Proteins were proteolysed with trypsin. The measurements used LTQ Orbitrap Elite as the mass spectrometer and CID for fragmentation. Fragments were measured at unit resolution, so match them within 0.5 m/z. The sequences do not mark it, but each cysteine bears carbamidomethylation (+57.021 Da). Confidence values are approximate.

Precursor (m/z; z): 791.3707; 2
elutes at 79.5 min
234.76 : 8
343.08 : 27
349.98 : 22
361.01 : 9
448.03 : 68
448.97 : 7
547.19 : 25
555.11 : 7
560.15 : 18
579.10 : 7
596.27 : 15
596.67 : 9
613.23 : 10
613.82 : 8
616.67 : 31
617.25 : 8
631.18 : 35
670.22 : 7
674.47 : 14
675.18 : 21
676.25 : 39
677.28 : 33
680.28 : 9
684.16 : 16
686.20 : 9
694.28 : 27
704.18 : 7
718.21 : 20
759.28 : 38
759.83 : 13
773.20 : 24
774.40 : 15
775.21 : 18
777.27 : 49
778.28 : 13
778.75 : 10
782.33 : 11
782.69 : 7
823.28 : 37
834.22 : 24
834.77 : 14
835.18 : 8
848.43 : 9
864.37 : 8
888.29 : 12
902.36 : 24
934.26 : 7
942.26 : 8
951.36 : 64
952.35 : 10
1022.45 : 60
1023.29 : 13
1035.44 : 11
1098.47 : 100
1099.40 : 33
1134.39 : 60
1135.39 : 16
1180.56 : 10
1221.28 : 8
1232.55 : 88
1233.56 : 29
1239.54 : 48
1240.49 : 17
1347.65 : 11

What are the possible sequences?
1. M(+15.99)SDPLAQEFVSWR - almost certain, 99%

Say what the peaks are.
343.08 y2-H2O+
349.98 b3+
361.01 y2+
448.03 y3+
448.97 y3+ iso1
547.19 y4+
560.15 b5+
613.23 b6-H2O+
616.67 y10++
631.18 b6+
674.47 y11++
676.25 y5-H2O+
694.28 y5+
718.21 y12++
759.28 b7+
782.33 prec-H2O++
823.28 y6+
888.29 b8+
934.26 y7-NH3+
951.36 y7+
952.35 y7+ iso1
1022.45 y8+
1023.29 y8+ iso1
1035.44 b9+
1134.39 b10+
1135.39 b10+ iso1
1232.55 y10+
1233.56 y10+ iso1
1347.65 y11+

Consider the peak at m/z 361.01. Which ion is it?
That peak, m/z 361.01, is y2+: the last 2 residues (WR), charge 1+.

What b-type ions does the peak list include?
b3, b5, b6, b7, b8, b9 and b10.